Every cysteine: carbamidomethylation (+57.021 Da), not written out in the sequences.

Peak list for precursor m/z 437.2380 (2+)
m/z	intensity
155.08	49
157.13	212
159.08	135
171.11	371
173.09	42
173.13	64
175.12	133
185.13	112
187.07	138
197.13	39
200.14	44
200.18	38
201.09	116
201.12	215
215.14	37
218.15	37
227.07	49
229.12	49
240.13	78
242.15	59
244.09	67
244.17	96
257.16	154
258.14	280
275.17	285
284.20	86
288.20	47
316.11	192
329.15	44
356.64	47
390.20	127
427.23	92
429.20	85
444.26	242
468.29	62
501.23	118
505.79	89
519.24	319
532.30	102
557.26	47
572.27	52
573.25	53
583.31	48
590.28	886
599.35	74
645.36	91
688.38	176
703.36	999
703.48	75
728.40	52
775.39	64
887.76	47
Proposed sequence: GILAEDQK
Conf.: near certain
Precursor error: +1.3 ppm; Measured neutral mass: 872.461 Da
Interpreted peaks:
| m/z | ion |
|---|---|
| 275.17 | y2 |
| 390.20 | y3 |
| 519.24 | y4 |
| 590.28 | y5 |
| 703.36 | y6 |
| 171.11 | b2 |
| 284.20 | b3 |
| 257.16 | y2-H2O |
| 258.14 | y2-NH3 |
| 501.23 | y4-H2O |
| 572.27 | y5-H2O |
| 573.25 | y5-NH3 |
| 157.13 | internal LA-CO |
| 173.09 | internal AE-CO |
| 185.13 | internal LA |
| 201.09 | internal AE |
| 244.09 | internal DQ |
| 316.11 | internal AED |
| 429.20 | internal LAED |

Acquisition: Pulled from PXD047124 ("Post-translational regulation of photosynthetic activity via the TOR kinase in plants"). The sample was sourced from Nicotiana benthamiana. Recorded for this sample: material: leaf; treatment: biotin labelling; extract: streptavidin enrichment of biotinylated proteins. Proteolysis: trypsin. MS instrument: Q Exactive | fragmentation: HCD.